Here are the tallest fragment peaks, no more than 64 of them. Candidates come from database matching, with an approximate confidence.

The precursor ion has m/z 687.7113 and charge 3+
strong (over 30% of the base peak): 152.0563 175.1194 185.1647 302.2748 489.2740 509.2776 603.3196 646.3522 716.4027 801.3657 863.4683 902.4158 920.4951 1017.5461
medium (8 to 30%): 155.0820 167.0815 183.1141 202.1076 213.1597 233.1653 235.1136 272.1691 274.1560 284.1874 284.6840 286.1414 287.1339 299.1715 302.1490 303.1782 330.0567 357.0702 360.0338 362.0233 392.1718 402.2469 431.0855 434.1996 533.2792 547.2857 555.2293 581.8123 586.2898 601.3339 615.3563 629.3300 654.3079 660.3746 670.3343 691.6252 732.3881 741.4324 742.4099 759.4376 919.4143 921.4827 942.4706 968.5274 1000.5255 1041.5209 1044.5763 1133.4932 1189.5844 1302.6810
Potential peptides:
1) IVFTNALLGDPGFLNSVQR	0.99
Elemental formula: C94H149N25O27
Calculated monoisotopic mass: 2060.1055 Da
Error: +3.2 ppm
Share of listed intensity explained: 63%
Bonds covered: 13 of 18
Protein: Carotenoid oxygenase (Esi_0023_0168, D8LJ08)
Position in protein: 447-465
Observed mass: 2060.112 Da
Order not shown by the fragments: I1-V2, F3-A6, G9-D10
Peak annotations: 175.12 [y1]; 303.18 [y2]; 402.25 [y3]; 489.27 [y4]; 603.32 [y5]; 716.40 [y6]; 863.47 [y7]; 920.50 [y8]; 1017.55 [y9]; 509.28 [y9++]; 1189.58 [y11]; 1302.68 [y12]; 213.16 [b2]; 646.35 [b6]; 759.44 [b7]; 1044.58 [b10]; 586.29 [y5-NH3]; 1000.53 [y9-NH3]; 629.33 [b6-NH3]; 741.43 [b7-H2O]; 742.41 [b7-NH3]; 185.16 [a2]; 155.08 [internal PG]; 286.14 [internal LGD]; 287.13 [internal TNA]; 299.17 [internal NAL]; 302.15 [internal PGF]; 434.20 [internal FTNA]

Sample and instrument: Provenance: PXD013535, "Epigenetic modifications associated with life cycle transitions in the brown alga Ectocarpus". Organism(s): Ectocarpus siliculosus. Sample details: strain: Ec32; material: histones from isolated nuclei; extract: acid-extracted histones, SDS-PAGE gel band, protease digest. Enzymatic digestion was performed using trypsin. Note that the data were acquired on Q Exactive HF-X with HCD fragmentation.